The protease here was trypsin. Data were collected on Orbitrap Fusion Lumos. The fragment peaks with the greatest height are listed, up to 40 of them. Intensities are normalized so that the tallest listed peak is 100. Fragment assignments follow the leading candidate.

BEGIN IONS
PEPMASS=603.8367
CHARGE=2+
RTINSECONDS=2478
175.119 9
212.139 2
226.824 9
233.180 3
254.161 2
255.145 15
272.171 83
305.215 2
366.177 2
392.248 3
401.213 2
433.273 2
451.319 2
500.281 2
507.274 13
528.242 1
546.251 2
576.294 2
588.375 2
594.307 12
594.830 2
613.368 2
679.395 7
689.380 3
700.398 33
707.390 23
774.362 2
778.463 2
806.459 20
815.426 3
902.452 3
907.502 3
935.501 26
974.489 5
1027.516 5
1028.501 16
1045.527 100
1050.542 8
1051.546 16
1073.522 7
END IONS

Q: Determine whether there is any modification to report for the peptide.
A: Yes. Reportable: a TMTpro tag on the N-terminus and deamidation on Q6.

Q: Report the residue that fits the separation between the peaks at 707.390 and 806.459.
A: The two peaks differ by 99.069; this matches valine (V), residue mass 99.068.

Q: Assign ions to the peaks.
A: [(175.119, "y1"), (254.161, "y2-18"), (255.145, "y2-17"), (272.171, "y2"), (305.215, "cleaved tag"), (392.248, "b1"), (401.213, "y3"), (500.281, "y4"), (507.274, "b2"), (576.294, "b3-18"), (594.307, "b3"), (594.830, "p-18^2"), (613.368, "y5"), (679.395, "a4"), (689.380, "b4-18"), (700.398, "y6"), (707.390, "b4"), (778.463, "a5"), (806.459, "b5"), (815.426, "y7"), (907.502, "a6"), (935.501, "b6")]

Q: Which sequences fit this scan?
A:
#1 (+304.21)-SDSIVQ(+0.98)PR, near certain

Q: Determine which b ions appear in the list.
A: b1, b2, b3, b4, b5 and b6.

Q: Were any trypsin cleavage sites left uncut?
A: No missed sites.

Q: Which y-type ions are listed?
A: y1, y2, y3, y4, y5, y6 and y7.

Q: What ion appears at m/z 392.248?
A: m/z 392.248 is due to b1, that is, the first residue (S), charge 1+.